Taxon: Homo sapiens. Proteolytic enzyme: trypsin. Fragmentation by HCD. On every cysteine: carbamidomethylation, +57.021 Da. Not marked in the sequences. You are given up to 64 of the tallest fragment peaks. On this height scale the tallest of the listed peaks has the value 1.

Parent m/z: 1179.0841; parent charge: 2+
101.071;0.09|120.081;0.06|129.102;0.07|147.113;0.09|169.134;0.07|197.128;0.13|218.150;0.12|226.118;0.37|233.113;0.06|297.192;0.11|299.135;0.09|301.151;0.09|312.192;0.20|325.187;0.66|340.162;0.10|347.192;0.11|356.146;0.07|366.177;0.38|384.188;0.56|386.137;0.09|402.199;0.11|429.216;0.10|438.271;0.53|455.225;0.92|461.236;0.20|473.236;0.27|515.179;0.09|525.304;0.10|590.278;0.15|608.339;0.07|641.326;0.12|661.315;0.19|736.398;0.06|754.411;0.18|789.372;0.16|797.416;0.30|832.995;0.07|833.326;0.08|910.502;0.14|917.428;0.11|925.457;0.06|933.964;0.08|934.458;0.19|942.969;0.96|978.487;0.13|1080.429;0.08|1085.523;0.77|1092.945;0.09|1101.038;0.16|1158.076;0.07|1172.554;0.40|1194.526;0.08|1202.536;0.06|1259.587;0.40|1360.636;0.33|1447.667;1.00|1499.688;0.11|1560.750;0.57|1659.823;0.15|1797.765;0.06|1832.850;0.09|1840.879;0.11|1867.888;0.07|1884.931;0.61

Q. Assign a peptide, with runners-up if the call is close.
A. {"(+43.01)-LGSTAPQVLSTSSPAQQAENEAK": 0.99}

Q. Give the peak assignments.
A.
m/z 147.113: y1
m/z 218.150: y2
m/z 347.192: y3
m/z 461.236: y4
m/z 590.278: y5
m/z 661.315: y6
m/z 789.372: y7
m/z 917.428: y8
m/z 1085.523: y10
m/z 1172.554: y11
m/z 1259.587: y12
m/z 1360.636: y13
m/z 1447.667: y14
m/z 1560.750: y15
m/z 1659.823: y16
m/z 1884.931: y18
m/z 942.969: y18^2
m/z 978.487: y19^2
m/z 1101.038: y22^2
m/z 301.151: b3
m/z 402.199: b4
m/z 473.236: b5
m/z 797.416: b8
m/z 910.502: b9
m/z 933.964: y18-18^2
m/z 934.458: y18-17^2
m/z 384.188: b4-18
m/z 455.225: b5-18
m/z 129.102: a1
m/z 226.118: int. PQ
m/z 325.187: int. PQV
m/z 438.271: int. PQVL
m/z 525.304: int. PQVLS
m/z 101.071: imm. Q

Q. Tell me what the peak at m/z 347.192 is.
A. The signal at m/z 347.192 is annotated y3: the last 3 residues (EAK), charge 1+.